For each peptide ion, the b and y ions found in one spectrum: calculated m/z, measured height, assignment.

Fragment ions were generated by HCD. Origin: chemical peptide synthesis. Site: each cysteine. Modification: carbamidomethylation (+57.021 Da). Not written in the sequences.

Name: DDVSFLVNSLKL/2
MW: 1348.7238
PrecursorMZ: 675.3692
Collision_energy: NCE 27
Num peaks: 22
132.102 7 y1
231.061 56 b2
260.197 42 y2
330.130 55 b3
373.281 7 y3
417.162 32 b4
460.313 15 y4
467.292 4 y8++
510.808 2 y9++
560.342 6 y10++
564.230 9 b5
574.356 44 y5
609.822 2 b11++
673.424 54 y6
677.314 21 b6
776.383 9 b7
786.508 54 y7
933.577 47 y8
977.457 3 b9
1020.609 100 y9
1090.542 2 b10
1119.677 8 y10

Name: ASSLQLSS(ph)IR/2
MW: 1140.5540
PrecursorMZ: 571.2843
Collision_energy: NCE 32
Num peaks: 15
159.076 34 b2
175.119 49 y1
246.108 29 b3
288.203 60 y2
359.193 16 b4
392.192 11 y6++
448.734 9 y7++
455.201 22 y3
487.251 13 b5
542.233 38 y4
600.335 5 b6
655.317 100 y5
783.376 17 y6
896.460 22 y7
983.492 24 y8

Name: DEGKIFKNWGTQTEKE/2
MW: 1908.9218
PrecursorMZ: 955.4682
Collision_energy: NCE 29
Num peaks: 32
245.077 17 b2
276.155 84 y2
302.098 9 b3
405.198 24 y3
430.193 50 b4
506.246 39 y4
543.277 100 b5
588.296 3 b10++
634.304 12 y5
684.333 6 y11++
690.346 52 b6
702.849 7 b12++
735.352 23 y6
740.875 8 y12++
753.373 10 b13++
792.373 52 y7
804.923 13 y13++
817.894 32 b14++
818.441 28 b7
833.433 63 y14++
881.942 69 b15++
897.955 70 y15++
932.484 20 b8
978.453 38 y8
1092.496 64 y9
1118.563 21 b9
1175.584 9 b10
1220.591 49 y10
1276.632 9 b11
1367.659 49 y11
1404.691 8 b12
1480.743 12 y12

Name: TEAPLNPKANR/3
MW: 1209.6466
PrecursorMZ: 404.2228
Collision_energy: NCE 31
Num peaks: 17
175.119 5 y1
231.098 54 b2
289.162 2 y2
293.177 14 y5++
302.135 5 b3
350.198 25 y6++
360.199 13 y3
406.741 13 y7++
455.267 100 y8++
488.294 7 y4
490.785 68 y9++
555.307 8 y10++
585.347 81 y5
626.314 47 b6
699.390 41 y6
812.474 18 y7
909.526 5 y8

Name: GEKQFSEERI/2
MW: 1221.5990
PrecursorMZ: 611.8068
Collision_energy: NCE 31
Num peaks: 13
187.071 4 b2
288.203 7 y2
315.166 7 b3
417.246 18 y3
443.225 23 b4
518.775 42 y8++
583.296 3 y9++
590.293 7 b5
633.320 46 y5
780.389 100 y6
806.368 2 b7
908.447 84 y7
1036.542 11 y8

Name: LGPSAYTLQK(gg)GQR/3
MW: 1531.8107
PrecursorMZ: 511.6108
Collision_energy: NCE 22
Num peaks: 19
171.113 17 b2
175.119 4 y1
301.672 4 y4++
360.199 17 y3
365.701 6 y5++
422.243 4 y6++
426.235 4 b5
472.767 4 y7++
554.299 11 y8++
589.298 2 b6
589.817 11 y9++
602.337 13 y4
633.333 17 y10++
681.860 79 y11++
690.346 4 b7
710.371 100 y12++
730.395 11 y5
843.480 2 y6
944.527 2 y7